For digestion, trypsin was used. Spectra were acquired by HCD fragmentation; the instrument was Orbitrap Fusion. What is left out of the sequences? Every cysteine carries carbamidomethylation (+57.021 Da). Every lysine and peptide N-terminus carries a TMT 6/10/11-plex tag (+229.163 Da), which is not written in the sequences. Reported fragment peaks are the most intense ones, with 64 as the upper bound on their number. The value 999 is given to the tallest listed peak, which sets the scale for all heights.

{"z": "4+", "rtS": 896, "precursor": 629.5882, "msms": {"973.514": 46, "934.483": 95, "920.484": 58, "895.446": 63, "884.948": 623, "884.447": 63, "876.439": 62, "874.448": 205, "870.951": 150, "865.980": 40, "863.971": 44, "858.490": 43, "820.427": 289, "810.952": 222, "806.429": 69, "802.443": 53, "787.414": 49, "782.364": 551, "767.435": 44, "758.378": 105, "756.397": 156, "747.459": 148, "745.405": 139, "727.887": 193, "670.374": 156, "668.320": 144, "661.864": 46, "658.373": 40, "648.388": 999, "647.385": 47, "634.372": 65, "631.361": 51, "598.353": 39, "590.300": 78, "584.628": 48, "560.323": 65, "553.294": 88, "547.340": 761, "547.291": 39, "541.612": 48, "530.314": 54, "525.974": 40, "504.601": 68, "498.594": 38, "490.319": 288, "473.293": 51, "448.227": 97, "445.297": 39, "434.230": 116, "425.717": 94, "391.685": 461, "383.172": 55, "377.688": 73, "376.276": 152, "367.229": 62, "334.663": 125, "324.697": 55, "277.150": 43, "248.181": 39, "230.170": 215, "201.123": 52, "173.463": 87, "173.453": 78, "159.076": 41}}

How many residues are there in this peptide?
Peptide length = 17 residues.

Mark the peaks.
- y1 +K, 376.276
- y2 +N, 490.319
- y3 +G, 547.340
- y4 +T, 648.388
- y4++, 324.697
- y5 +V, 747.459
- y10++, 767.435
- y11++ +S, 810.952
- b1 +H, 367.229
- b3 +AD, 553.294
- b3++, 277.150
- b4 +D, 668.320
- b4++, 334.663
- b5 +N, 782.364
- b5++, 391.685
- b6 +I, 895.446
- b6++, 448.227
- b8++ +SK, 670.374
- b9++ +D, 727.887
- b10++ +G, 756.397
- b10+++, 504.601
- b11++ +Q, 820.427
- b11+++, 547.291
- b12++ +E, 884.948
- b12+++, 590.300
- b13++ +V, 934.483
- y2-NH3, 473.293
- y3-NH3, 530.314
- y4-NH3, 631.361
- y6-H2O, 858.490
- y11-NH3++, 802.443
- y14-NH3++, 973.514
- b5-NH3++, 383.172
- b8-NH3++, 661.864
- b12-NH3++, 876.439
- internal TG, 159.076
- internal IS, 201.123
- internal SK, 445.297
- internal SKD, 560.323
- internal KDGQ, 658.373
- intact tag, 230.170

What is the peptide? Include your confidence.
HADDNISKDGQEVTGNK
Reliability: confident
Alternatives: none

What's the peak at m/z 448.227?
That's b6++ at m/z 448.227, in other words the first 6 residues (HADDNI), charge 2+.

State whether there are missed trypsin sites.
Total missed: 1 (after K8).

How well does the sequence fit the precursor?
The theoretical m/z is 629.5893, which gives an error of -1.8 ppm.